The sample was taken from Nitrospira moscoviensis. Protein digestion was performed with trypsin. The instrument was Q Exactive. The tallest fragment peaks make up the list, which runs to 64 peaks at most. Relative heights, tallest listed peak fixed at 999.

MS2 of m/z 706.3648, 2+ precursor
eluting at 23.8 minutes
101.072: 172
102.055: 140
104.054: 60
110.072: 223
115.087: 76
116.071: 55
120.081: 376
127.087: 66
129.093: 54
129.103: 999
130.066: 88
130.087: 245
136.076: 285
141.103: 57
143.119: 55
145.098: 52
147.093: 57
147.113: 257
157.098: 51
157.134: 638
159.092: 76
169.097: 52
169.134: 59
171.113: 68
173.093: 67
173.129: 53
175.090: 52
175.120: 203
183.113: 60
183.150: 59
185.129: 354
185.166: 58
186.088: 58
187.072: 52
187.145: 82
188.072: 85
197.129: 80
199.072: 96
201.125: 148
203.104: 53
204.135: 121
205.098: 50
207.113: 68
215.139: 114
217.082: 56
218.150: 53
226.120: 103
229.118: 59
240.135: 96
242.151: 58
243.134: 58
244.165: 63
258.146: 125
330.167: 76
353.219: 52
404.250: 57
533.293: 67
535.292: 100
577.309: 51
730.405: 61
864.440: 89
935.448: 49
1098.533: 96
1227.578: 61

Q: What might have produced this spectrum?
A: ALESFSEIMKEK - 0.99

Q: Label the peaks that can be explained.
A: immonium E (102.055), immonium M (104.054), immonium F (120.081), y1-18 (129.103), y1-17 (130.087), y1 (147.113), a2 (157.134), b2 (185.129), y2-18 (258.146), int(LES) (330.167), y3 (404.250), y4 (535.292), y7 (864.440), y9 (1098.533), y10 (1227.578)

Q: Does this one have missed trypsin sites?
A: No cut occurred after K10, so the count is 1.